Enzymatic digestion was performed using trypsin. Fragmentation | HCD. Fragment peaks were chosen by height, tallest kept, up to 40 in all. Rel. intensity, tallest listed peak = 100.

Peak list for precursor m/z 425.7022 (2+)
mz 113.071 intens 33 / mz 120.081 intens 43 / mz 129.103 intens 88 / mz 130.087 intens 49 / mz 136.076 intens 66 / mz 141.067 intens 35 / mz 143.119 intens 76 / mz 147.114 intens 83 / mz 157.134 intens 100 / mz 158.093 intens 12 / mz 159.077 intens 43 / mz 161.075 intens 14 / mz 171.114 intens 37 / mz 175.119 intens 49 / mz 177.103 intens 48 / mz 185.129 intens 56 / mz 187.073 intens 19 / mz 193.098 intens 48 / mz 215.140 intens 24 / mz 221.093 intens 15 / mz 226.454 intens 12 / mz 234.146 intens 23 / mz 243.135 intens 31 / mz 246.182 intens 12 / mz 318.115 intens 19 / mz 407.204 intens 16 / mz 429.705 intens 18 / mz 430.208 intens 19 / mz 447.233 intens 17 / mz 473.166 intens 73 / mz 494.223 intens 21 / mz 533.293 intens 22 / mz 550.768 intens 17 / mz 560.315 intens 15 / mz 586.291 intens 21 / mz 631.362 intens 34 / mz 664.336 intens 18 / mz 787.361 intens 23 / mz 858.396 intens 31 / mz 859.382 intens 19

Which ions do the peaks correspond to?
129.103 y(1)-H2O+, 130.087 y(1)-NH3+, 147.114 y(1)+, 159.077 a(2)+, 187.073 b(2)+, 234.146 y(2)+, 318.115 b(3)+, 533.293 y(5)+, 664.336 y(6)+

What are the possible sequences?
GEMADLSK [98%]

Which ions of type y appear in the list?
y1, y2, y5 and y6.

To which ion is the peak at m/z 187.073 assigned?
The peak at m/z 187.073 comes from b(2)+, that is, the first 2 residues (GE), charge 1+.

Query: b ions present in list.
b2 and b3.